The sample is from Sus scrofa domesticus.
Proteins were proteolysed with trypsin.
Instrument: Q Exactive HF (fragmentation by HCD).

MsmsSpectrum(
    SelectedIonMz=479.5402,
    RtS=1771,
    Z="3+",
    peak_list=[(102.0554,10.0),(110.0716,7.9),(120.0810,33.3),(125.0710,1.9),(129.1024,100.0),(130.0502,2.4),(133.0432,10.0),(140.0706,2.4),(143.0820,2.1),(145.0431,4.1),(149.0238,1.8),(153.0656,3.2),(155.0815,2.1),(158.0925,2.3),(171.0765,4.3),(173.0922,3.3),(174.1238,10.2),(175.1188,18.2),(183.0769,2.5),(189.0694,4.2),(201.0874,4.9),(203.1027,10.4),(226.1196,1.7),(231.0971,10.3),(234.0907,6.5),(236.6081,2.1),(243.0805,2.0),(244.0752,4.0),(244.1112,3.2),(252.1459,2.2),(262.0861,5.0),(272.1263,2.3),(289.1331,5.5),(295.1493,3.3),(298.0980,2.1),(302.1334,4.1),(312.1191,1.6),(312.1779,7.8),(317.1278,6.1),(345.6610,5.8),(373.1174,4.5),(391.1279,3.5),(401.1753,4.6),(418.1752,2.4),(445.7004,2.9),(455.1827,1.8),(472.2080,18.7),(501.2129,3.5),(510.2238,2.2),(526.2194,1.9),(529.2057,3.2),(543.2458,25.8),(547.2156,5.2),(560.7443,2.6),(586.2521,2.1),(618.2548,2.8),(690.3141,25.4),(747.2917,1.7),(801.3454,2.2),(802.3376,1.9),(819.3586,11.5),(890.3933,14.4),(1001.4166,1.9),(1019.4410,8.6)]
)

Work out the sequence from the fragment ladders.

Precursor: m/z 479.5402; charge: 3+; neutral mass: 1435.599 Da.

y ladder, starting at 19.018 for water plus a proton, read from the C-terminus:
y1 175.1188: +156.1010 = R
y2 312.1779: +137.0591 = H
y3 472.2080: +160.0301 = C(+57.02)
y4 543.2458: +71.0378 = A
y5 690.3141: +147.0683 = F
y6 819.3586: +129.0445 = E
y7 890.3933: +71.0347 = A
y8 1019.4410: +129.0477 = E
From the last y ion to the whole peptide (MH+): 417.17 = unidentified residues

b ions, from the N-terminus, starting at a proton (1.007):
b2 317.1278: +316.1205 = a gap that could be C(+57.02) + R
b3 418.1752: +101.0474 = T
b4 547.2156: +129.0404 = E
b5 618.2548: +71.0392 = A
b6 747.2917: +129.0369 = E

Reading, N- to C-terminus: <gap 316.1205>TEAEFAC(cam)HR (unresolved stretches are given as masses).

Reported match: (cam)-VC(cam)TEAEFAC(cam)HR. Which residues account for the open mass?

(cam)-VC(cam) accounts for the 316.1205 gap (calc. 316.121).
Calculated mass 1435.597 Da; observed 1435.599 Da.

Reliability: probable
Peak labels:
* 102.0554 = immonium E
* 110.0716 = immonium H
* 120.0810 = immonium F
* 129.1024 = a1
* 133.0432 = immonium C(cam)
* 158.0925 = y1-NH3
* 173.0922 = internal-EA-CO
* 175.1188 = y1
* 183.0769 = internal-EA-H2O
* 201.0874 = internal-EA
* 203.1027 = internal-TE-CO
* 231.0971 = internal-TE
* 234.0907 = internal-C(cam)T-CO
* 236.6081 = y3++
* 244.0752 = internal-C(cam)T-H2O
* 262.0861 = internal-C(cam)T
* 272.1263 = y4++
* 289.1331 = a2
* 295.1493 = y2-NH3
* 298.0980 = internal-C(cam)H
* 302.1334 = internal-TEA
* 312.1779 = y2
* 317.1278 = b2
* 345.6610 = y5++
* 373.1174 = internal-C(cam)TE-H2O
* 391.1279 = internal-C(cam)TE
* 401.1753 = y6-H2O++
* 418.1752 = b3
* 445.7004 = y7++
* 455.1827 = y3-NH3
* 472.2080 = y3
* 501.2129 = y8-H2O++
* 510.2238 = y8++
* 526.2194 = y4-NH3
* 529.2057 = b4-H2O
* 543.2458 = y4
* 547.2156 = b4
* 560.7443 = y9++
* 618.2548 = b5
* 690.3141 = y5
* 747.2917 = b6
* 801.3454 = y6-H2O
* 802.3376 = y6-NH3
* 819.3586 = y6
* 890.3933 = y7
* 1001.4166 = y8-H2O
* 1019.4410 = y8